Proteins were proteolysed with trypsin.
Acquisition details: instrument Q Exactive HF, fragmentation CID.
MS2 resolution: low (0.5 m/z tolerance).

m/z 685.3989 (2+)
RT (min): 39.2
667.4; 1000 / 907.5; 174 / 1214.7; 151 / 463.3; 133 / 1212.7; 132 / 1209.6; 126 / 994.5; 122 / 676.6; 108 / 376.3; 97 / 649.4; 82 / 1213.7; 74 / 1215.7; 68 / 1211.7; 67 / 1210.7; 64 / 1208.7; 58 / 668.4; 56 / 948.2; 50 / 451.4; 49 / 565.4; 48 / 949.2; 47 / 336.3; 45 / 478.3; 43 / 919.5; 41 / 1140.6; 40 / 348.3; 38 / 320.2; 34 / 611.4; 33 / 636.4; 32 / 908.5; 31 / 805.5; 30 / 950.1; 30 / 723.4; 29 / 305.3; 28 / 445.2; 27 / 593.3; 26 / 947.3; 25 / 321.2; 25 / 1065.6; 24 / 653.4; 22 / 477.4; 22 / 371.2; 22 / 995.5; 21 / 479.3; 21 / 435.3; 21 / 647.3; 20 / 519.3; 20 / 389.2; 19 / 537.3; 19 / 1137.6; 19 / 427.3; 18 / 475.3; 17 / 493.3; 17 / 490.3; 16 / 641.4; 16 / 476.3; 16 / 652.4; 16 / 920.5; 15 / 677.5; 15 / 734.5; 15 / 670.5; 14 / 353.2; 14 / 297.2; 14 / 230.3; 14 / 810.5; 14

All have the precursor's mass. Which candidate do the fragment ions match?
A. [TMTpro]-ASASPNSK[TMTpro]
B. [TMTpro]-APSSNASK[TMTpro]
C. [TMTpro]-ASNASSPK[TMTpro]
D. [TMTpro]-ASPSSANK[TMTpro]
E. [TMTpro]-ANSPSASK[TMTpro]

(D)
Number of matched b and y ions: 7 for A, 7 for B, 6 for C, 13 for D and 6 for E.

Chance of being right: 0.99
Labelled peaks: 907.5 (y6); 463.3 (b2); 994.5 (y7); 676.6 (parent-H2O++); 376.3 (b1); 451.4 (y1); 565.4 (y2); 919.5 (b7); 348.3 (a1); 636.4 (y3); 908.5 (y6 isotope); 805.5 (b6); 723.4 (y4); 995.5 (y7 isotope); 435.3 (a2); 647.3 (b4); 920.5 (b7 isotope); 734.5 (b5)